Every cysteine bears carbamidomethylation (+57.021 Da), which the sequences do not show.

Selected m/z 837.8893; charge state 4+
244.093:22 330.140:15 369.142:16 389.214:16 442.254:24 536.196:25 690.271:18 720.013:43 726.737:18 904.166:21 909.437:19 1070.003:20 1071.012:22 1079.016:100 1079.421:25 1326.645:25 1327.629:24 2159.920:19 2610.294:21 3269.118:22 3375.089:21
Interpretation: SGNADVYENEIPGGQYTNLHFQAHSMGLGNK
Reliability: toss-up
Explained peaks: 1326.645 [y12], 909.437 [y16(2+)], 1079.016 [y20(2+)], 330.140 [b4], 1079.421 [b10], 1070.003 [y20-H2O(2+)], 690.271 [b7-NH3], 244.093 [int EN], 536.196 [int YENE]

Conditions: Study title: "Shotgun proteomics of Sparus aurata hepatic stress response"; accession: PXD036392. The sample originates from Sparus aurata. Sample conditions: material: liver; trial: net handling; time: 45 days. Digestion of the proteins employed trypsin. Tandem mass spectra were obtained on Q Exactive.